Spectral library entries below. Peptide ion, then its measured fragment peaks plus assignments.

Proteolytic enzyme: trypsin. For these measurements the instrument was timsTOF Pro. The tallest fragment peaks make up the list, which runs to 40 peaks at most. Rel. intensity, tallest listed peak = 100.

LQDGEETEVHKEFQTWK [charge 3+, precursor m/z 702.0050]
1972.891 (100) y(16)-H2O+
1862.849 (99) y(15)+
1747.828 (36) y(14)+
966.501 (23) y(7)+
1561.765 (23) y(12)+
1990.918 (21) y(16)+
1432.712 (18) y(11)+
1844.837 (17) y(15)-H2O+
1103.559 (15) y(8)+
1202.624 (15) y(9)+
1955.881 (15)
1543.754 (14) y(12)-H2O+
709.368 (10) y(5)+
838.410 (9) y(6)+
1955.892 (9)
2085.959 (8)
874.432 (8)
1690.802 (7) y(13)+
434.235 (6) y(3)+
625.211 (6)
552.285 (6) y(8)++
666.338 (6) y(10)++
766.348 (5)
1793.719 (5)
782.328 (5)
514.185 (5)
661.226 (5)
242.150 (4) b(2)+
827.890 (4)
333.190 (4) y(2)+
1640.713 (4)
302.095 (4) internal-DGE
868.378 (4)
1056.524 (4)
583.278 (4) y(14)+++
357.176 (4) b(3)+
914.909 (4)
858.892 (3)
756.345 (3)
865.417 (3) y(14)-H2O++
Estimated confidence: very strong, 99%

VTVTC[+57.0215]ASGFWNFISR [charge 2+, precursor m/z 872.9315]
1445.658 (100) y(12)+
1113.542 (79) y(9)+
1344.609 (65) y(11)+
1026.514 (57) y(8)+
822.423 (52) y(6)+
1184.580 (46) y(10)+
636.341 (29) y(5)+
1745.664 (29)
1744.841 (28) precursor+
969.491 (22) y(7)+
1544.734 (20) y(13)+
2293.156 (16)
723.332 (15) y(12)++
632.305 (15) b(6)+
375.232 (15) y(3)+
1726.816 (14)
522.301 (14) y(4)+
2113.103 (12)
401.234 (12) b(4)+
1119.419 (10)
863.919 (10) precursor-H2O++
2619.366 (10)
432.189 (9) internal-VTC[+57.0215]A
282.179 (9) b(3)-H2O+
383.227 (8) b(4)-H2O+
683.312 (8)
515.223 (8)
533.235 (8)
543.254 (7) b(5)-H2O+
923.430 (7) b(9)+
1427.660 (7) y(12)-H2O+
418.263 (7)
424.220 (7)
374.235 (7)
541.297 (6)
659.278 (6)
1618.614 (6)
343.144 (5)
719.341 (5) b(7)+
701.333 (5) b(7)-H2O+
Estimated confidence: very strong, 99%

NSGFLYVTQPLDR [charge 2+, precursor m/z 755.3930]
991.519 (100) y(8)+
828.455 (68) y(7)+
729.386 (65) y(6)+
1749.970 (25)
1849.046 (24)
500.280 (20) y(4)+
1920.078 (19)
1104.599 (18) y(9)+
628.339 (15) y(5)+
519.254 (12) b(5)+
483.255 (11) y(4)-NH3+
406.170 (10) b(4)+
1087.502 (10)
1507.776 (9)
665.301 (9)
655.328 (8)
378.172 (8)
723.380 (7)
1086.506 (7)
666.291 (7)
471.323 (7)
735.355 (7)
1659.898 (6)
326.169 (6) internal-PLD
427.195 (6)
474.238 (6)
292.125 (5)
1116.575 (5)
637.293 (5)
515.269 (5)
652.317 (5)
738.369 (5)
912.432 (5)
327.127 (5)
682.323 (5) b(6)+
743.734 (5)
524.730 (5)
796.457 (5)
645.333 (5)
719.365 (5)
Estimated confidence: very strong, 99%